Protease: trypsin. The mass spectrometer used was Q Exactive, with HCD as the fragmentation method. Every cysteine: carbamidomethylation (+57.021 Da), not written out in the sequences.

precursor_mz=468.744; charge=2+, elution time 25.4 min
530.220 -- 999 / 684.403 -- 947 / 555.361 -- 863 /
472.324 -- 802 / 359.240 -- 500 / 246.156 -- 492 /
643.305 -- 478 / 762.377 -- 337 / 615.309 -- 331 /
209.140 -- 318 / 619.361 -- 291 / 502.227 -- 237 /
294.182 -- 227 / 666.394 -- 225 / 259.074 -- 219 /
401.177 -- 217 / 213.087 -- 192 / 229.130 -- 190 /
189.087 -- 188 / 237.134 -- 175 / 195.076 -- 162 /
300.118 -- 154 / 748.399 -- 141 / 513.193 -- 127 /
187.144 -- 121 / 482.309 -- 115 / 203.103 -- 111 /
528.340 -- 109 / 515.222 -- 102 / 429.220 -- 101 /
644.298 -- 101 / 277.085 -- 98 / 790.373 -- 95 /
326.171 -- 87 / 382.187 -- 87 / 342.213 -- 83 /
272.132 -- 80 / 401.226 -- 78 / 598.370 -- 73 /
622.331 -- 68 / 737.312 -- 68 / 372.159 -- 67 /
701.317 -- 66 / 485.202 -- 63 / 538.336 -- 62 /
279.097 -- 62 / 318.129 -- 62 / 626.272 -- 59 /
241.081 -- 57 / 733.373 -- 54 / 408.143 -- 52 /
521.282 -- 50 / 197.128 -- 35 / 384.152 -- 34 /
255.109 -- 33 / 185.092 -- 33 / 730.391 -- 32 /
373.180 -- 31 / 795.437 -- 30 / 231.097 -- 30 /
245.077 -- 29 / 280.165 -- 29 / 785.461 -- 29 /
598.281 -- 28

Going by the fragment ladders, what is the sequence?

At charge 2+, a precursor m/z of 468.744 gives a neutral mass of 935.473 Da.

The y series is read from the C-terminus and starts from water plus a proton (19.018):
y2 246.156: +227.138 = a gap that fits A + R, or L/I + N, or Q + V (order open)
y3 359.240: +113.084 = L/I
y4 472.324: +113.084 = L/I
y5 619.361: +147.037 = M(+15.99)
y6 748.399: +129.038 = E
MH+ - last y ion: 188.08 = a gap that fits G + M, or S + T (order open)

We read the b series from the N-terminus, starting from a proton (1.007):
b2 189.087: +188.080 = a gap that fits G + M, or S + T (order open)
b3 318.129: +129.042 = E
b ion 762.377: +444.248 = a gap that this step does not resolve
Subtract the last b ion from the whole peptide (MH+, less water): 156.09 = R

From b 762.377, y 246.156 and the neutral mass: 71.04 = A

Combined: <gap 188.080>EM[Oxidation]LLAR. These steps give only the mass of each gap. I and L are not distinguished.

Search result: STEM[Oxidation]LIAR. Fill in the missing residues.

188.080: ST, 188.080 by calculation
Calculated mass 935.475 Da; observed 935.473 Da.

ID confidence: 99%
Explained peaks: y_2 at 246.156 | y_3 at 359.240 | y_4 at 472.324 | y_5 at 619.361 | y_6 at 748.399 | b_2 at 189.087 | b_3 at 318.129 | b_7 at 762.377 | y_2-NH3 at 229.130 | y_3-NH3 at 342.213 | y_5-CH4SO at 555.361 | y_6-CH4SO at 684.403 | y_6-H2O at 730.391 | b_3-H2O at 300.118